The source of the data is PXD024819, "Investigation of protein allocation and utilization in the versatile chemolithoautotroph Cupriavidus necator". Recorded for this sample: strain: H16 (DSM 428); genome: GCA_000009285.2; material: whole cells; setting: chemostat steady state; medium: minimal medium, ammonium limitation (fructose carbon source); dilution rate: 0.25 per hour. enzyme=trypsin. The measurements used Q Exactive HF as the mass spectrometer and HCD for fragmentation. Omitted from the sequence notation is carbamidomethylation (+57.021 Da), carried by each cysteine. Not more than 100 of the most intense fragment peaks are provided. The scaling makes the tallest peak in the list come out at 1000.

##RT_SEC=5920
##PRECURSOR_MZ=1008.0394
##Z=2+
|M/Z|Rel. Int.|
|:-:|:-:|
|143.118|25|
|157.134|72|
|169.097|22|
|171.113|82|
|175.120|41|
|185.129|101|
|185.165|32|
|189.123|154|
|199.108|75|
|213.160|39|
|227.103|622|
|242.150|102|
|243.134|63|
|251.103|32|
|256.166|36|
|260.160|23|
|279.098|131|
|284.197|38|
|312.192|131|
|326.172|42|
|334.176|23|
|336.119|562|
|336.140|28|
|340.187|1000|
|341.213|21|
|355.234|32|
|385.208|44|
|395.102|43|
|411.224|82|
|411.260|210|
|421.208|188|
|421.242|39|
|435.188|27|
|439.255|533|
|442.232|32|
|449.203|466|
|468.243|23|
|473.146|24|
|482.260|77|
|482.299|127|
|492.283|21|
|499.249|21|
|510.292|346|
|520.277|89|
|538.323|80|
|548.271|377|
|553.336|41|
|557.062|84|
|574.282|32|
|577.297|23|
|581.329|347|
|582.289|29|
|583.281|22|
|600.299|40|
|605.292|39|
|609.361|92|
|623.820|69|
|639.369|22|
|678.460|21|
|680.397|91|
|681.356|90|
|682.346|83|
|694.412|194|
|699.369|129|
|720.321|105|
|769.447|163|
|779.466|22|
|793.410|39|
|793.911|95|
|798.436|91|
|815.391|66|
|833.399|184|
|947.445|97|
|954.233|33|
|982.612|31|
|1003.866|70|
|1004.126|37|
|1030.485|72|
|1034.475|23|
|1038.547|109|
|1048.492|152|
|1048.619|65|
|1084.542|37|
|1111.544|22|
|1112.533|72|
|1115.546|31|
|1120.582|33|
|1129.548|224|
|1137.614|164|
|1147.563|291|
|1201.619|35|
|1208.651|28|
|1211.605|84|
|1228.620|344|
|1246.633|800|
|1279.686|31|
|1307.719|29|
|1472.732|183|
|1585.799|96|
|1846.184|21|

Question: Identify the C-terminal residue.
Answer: Glycine (G)

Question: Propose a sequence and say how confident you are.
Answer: DYGLVGDLNTVVPELVAALG (prob. 0.99)

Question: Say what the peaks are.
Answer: 189.123 y2 | 260.160 y3 | 769.447 y8 | 279.098 b2 | 336.119 b3 | 449.203 b4 | 548.271 b5 | 605.292 b6 | 720.321 b7 | 833.399 b8 | 947.445 b9 | 1048.492 b10 | 1147.563 b11 | 1246.633 b12 | 1472.732 b14 | 1585.799 b15 | 171.113 y2-H2O | 242.150 y3-H2O | 815.391 b8-H2O | 1030.485 b10-H2O | 1129.548 b11-H2O | 1228.620 b12-H2O | 251.103 a2 | 421.208 a4 | 520.277 a5 | 577.297 a6 | 256.166 internal AAL | 284.197 internal LVA | 326.172 internal VPE | 334.176 internal YGL | 340.187 internal PEL | 355.234 internal LVAA | 385.208 internal LVGD | 439.255 internal VPEL | 510.292 internal PELVA | 581.329 internal PELVAA